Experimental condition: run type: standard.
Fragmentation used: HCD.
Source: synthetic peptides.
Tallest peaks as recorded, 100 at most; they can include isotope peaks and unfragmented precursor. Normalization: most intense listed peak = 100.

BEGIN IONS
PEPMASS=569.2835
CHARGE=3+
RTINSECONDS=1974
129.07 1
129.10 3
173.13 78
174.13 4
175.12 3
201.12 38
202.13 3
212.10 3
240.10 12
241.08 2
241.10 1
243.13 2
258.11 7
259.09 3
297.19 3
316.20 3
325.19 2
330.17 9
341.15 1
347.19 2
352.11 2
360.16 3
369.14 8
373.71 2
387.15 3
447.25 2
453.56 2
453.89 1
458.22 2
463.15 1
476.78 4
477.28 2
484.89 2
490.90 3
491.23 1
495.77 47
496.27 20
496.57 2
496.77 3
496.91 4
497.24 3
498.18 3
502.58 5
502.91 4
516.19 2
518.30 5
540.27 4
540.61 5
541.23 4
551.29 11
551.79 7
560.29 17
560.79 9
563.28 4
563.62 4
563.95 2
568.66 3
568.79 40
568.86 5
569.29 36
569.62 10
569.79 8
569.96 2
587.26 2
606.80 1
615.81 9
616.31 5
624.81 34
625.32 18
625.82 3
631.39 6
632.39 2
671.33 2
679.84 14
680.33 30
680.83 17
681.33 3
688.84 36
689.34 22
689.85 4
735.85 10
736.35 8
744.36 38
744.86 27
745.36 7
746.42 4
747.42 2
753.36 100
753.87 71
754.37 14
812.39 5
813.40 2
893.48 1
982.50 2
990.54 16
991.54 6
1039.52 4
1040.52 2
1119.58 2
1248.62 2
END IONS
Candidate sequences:
  SLEQEEPFDLSQKR: confident, 99%
Modified residues: none
Elemental formula: C73H116N20O27
Share of listed intensity explained: 86%
Backbone bonds with an ion: 11 of 13
Neutral mass: 1704.829 Da
Order not fixed by the main ion series: S11-K13
Assigned peaks: 753.36 = y12^2, 173.13 = a2, 753.87 = y12^2 iso1, 495.77 = y8^2, 201.12 = b2, 744.36 = y12-H2O^2, 569.29 = precursor^3, 688.84 = y11^2, 624.81 = y10^2, 680.33 = y11-NH3^2, 744.86 = y12-H2O^2 iso1, 689.34 = y11^2 iso1, 496.27 = y8^2 iso1, 625.32 = y10^2 iso1, 680.83 = y11-NH3^2 iso1, 560.29 = y9^2, 990.54 = y8, 754.37 = y12^2 iso2, 679.84 = y11-H2O^2, 240.10 = int EQ-H2O, 551.29 = y9-H2O^2, 569.62 = precursor^3 iso1, 615.81 = y10-H2O^2, 330.17 = b3, 560.79 = y9^2 iso1, 369.14 = int EQE-H2O, 258.11 = int EQ, 745.36 = y12-H2O^2 iso2, 551.79 = y9-H2O^2 iso1, 991.54 = y8 iso1, 631.39 = y5, 502.58 = y12^3, 616.31 = y10-H2O^2 iso1, 540.61 = y13^3 iso1, 518.30 = y4, 689.85 = y11^2 iso2, 502.91 = y12^3 iso1, 563.28 = precursor-H2O^3, 563.62 = precursor-H2O^3 iso1, 746.42 = y6, 540.27 = y13^3, 174.13 = a2 iso1, 259.09 = int EE, 387.15 = int EQE, 360.16 = int PFD, 316.20 = y5^2, 625.82 = y10^2 iso2, 202.13 = b2 iso1, 496.77 = y8^2 iso2, 681.33 = y11-NH3^2 iso2, 175.12 = y1, 241.08 = int EE-H2O, 1119.58 = y9, 516.19 = int EQEE, 458.22 = b4, 1248.62 = y10, 587.26 = b5, 373.71 = y6^2, 569.96 = precursor^3 iso2, 563.95 = precursor-H2O^3 iso2, 243.13 = int LE, 447.25 = y7^2, 632.39 = y5 iso1, 747.42 = y6 iso1, 893.48 = y7, 241.10 = int EQ-H2O iso1